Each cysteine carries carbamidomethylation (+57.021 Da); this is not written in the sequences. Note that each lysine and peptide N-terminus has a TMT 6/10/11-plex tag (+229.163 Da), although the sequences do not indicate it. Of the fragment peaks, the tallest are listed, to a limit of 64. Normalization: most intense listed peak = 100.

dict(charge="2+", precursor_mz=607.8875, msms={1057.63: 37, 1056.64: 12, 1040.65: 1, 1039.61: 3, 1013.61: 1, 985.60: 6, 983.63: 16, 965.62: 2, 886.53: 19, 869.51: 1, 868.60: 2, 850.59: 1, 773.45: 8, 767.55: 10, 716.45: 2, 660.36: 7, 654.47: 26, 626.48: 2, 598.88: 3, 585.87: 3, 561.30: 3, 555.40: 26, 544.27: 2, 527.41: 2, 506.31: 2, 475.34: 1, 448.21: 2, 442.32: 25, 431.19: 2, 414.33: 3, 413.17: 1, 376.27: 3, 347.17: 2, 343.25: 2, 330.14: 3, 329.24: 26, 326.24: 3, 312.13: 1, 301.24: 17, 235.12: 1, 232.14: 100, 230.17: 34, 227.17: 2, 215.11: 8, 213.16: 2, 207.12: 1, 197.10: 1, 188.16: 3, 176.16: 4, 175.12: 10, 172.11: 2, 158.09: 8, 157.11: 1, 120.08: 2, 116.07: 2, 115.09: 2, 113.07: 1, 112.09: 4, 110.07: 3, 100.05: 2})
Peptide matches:
* VLIVLTDGR | 99%
Mods: only the fixed ones | Error: +0.6 ppm | Matched intensity: 79% | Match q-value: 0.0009 | Observed mass: 1213.760 Da | Order not shown by the fragments: none
Fragment matches: 112.09 [imm(R-NH3)] | 157.11 [y(1)-H2O] | 158.09 [y(1)-NH3] | 175.12 [y(1)] | 213.16 [int. IV] | 215.11 [y(2)-NH3] | 227.17 [int. LI] | 230.17 [tag ion] | 232.14 [y(2)] | 301.24 [a(1)] | 326.24 [int. LIV] | 329.24 [b(1)] | 330.14 [y(3)-NH3] | 347.17 [y(3)] | 414.33 [a(2)] | 431.19 [y(4)-NH3] | 442.32 [b(2)] | 448.21 [y(4)] | 527.41 [a(3)] | 544.27 [y(5)-NH3] | 555.40 [b(3)] | 561.30 [y(5)] | 598.88 [precursor-H2O²⁺] | 626.48 [a(4)] | 654.47 [b(4)] | 660.36 [y(6)] | 767.55 [b(5)] | 773.45 [y(7)] | 850.59 [b(6)-H2O] | 868.60 [b(6)] | 869.51 [y(8)-NH3] | 886.53 [y(8)] | 965.62 [b(7)-H2O] | 983.63 [b(7)] | 1040.65 [b(8)]

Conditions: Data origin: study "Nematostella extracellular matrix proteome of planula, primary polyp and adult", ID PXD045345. Organism: Nematostella vectensis. Recorded for this sample: material: decellularized mesoglea (extracellular matrix). Digested with trypsin. Acquired on Q Exactive.